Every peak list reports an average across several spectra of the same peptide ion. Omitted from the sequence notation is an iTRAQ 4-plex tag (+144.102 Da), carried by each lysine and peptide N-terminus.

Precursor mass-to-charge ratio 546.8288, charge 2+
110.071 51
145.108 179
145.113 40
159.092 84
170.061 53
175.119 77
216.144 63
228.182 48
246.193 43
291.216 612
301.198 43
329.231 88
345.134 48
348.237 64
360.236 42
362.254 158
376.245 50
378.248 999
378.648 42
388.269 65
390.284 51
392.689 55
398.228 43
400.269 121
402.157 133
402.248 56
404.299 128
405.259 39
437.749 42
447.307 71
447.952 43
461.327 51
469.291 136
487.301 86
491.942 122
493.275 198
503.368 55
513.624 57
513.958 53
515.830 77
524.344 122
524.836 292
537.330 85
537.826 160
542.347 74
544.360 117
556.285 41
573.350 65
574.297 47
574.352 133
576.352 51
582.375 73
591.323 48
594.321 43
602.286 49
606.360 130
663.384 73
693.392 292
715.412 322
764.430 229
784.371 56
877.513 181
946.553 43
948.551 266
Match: ALASIDSK
Match confidence: high
Calculated mass: 1091.6430 Da
Explained intensity: 52%
Fragment matches:
110.071 51 unknown
145.108 179 tag ion
145.113 40 unknown
159.092 84 unknown
170.061 53 unknown
175.119 77 unknown
216.144 63 b1
228.182 48 unknown
246.193 43 unknown
291.216 612 y1
301.198 43 unknown
329.231 88 b2
345.134 48 unknown
348.237 64 unknown
360.236 42 y2-H2O
362.254 158 unknown
376.245 50 unknown
378.248 999 y2
378.648 42 unknown
388.269 65 unknown
390.284 51 unknown
392.689 55 unknown
398.228 43 unknown
400.269 121 b3
402.157 133 unknown
402.248 56 unknown
404.299 128 unknown
405.259 39 unknown
437.749 42 unknown
447.307 71 unknown
447.952 43 unknown
461.327 51 unknown
469.291 136 b4-H2O
487.301 86 b4
491.942 122 unknown
493.275 198 y3
503.368 55 unknown
513.624 57 unknown
513.958 53 unknown
515.830 77 unknown
524.344 122 unknown
524.836 292 unknown
537.330 85 unknown
537.826 160 parent-H2O++
542.347 74 unknown
544.360 117 unknown
556.285 41 unknown
573.350 65 unknown
574.297 47 unknown
574.352 133 unknown
576.352 51 unknown
582.375 73 b5-H2O
591.323 48 unknown
594.321 43 unknown
602.286 49 unknown
606.360 130 y4
663.384 73 unknown
693.392 292 y5
715.412 322 b6
764.430 229 y6
784.371 56 unknown
877.513 181 y7
946.553 43 unknown
948.551 266 unknown

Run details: Biological source: Plasmodium falciparum. Frag. method: HCD.